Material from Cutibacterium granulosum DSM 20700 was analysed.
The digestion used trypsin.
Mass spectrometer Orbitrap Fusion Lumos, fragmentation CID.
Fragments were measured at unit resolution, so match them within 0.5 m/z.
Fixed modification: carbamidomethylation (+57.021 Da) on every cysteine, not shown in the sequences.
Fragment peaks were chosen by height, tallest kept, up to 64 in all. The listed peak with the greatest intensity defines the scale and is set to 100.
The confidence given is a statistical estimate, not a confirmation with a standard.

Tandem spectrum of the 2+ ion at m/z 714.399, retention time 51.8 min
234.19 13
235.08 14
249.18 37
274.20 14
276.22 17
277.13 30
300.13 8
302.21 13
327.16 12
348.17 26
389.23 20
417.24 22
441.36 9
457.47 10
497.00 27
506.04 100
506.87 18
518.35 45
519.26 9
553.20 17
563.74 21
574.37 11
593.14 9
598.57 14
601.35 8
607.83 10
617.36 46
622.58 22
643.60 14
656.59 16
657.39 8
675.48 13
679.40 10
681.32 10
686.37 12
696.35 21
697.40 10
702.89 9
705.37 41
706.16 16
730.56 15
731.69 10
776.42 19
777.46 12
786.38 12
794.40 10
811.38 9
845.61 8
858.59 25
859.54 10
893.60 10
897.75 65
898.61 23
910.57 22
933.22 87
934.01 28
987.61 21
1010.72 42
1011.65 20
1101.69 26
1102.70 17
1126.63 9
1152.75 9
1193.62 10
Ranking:
#1 AAALNEQIVELTR	firm
PTMs: none | Formula: C61H106N18O21 | Backbone bonds with an ion: 9 of 12 | Measured neutral mass: 1426.783 Da | Residues the ladder does not order: A3-L4, T12-R13
Annotated peaks: y5 (617.36); y4 (518.35); prec-H2O++ (705.37); y9 (1101.69); y7 (858.59); b9 (910.57); y8 (987.61); y3 (389.23); y2 (276.22); y9 isotope (1102.70); y6 (730.56); y11++ (643.60); b4 (327.16); b9-NH3 (893.60); y7 isotope (859.54); b8-NH3 (794.40); b7-NH3 (681.32); y4 isotope (519.26); b11 (1152.75); b5 (441.36)